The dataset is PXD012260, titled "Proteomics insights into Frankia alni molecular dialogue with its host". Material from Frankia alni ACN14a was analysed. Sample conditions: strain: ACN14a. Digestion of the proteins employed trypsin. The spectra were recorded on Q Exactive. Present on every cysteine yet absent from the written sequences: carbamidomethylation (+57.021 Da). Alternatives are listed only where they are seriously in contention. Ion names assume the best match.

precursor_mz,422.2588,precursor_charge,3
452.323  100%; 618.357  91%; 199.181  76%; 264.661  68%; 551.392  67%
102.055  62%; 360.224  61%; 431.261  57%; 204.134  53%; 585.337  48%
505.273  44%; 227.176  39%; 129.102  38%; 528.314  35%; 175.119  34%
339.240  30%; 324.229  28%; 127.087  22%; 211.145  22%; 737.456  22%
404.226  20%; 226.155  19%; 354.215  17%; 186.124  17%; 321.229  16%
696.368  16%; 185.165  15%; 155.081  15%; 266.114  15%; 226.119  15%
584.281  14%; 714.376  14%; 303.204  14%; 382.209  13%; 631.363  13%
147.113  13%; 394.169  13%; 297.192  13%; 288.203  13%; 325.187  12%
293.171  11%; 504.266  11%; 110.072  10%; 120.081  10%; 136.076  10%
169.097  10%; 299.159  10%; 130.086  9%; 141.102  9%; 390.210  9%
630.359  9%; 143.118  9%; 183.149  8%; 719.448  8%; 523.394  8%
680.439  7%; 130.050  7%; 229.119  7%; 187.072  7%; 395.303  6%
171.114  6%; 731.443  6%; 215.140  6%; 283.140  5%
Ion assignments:
147.113 y1
204.134 y2
303.204 y3
360.224 y4
431.261 y5
528.314 y6
264.661 y6++
585.337 y7
293.171 y7++
714.376 y8
226.155 b2
339.240 b3
452.323 b4
551.392 b5
680.439 b6
737.456 b7
129.102 y1-H2O
130.086 y1-NH3
186.124 y2-H2O
696.368 y8-H2O
321.229 b3-H2O
719.448 b7-H2O
523.394 a5
127.087 int. GP-CO
141.102 int. PA-CO
155.081 int. GP
169.097 int. PA
183.149 int. PL-CO
187.072 int. EG
211.145 int. PL
226.119 int. GPA
229.119 int. VE
283.140 int. GPAG
324.229 int. PLL
325.187 int. PAGV
382.209 int. PAGVG
102.055 immonium E
Candidates:
* KPLLVEGPAGVGK - 0.99
Modifications: none | Precursor error: -0.4 ppm | Share of listed intensity explained: 65% | Backbone bonds with an ion: 11 of 12 | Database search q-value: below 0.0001 | Protein match: AAA+ ATPase domain-containing protein (FRAAL1932, Q0RPF1) | Protein positions: 49-61 | Precursor neutral mass: 1263.755 Da
Probable co-eluting peptide: LIITGATR (2+, m/z 422.77): y1 175.119, b2 227.176, y4 404.226, y5 505.273, y6 618.357, y7 731.443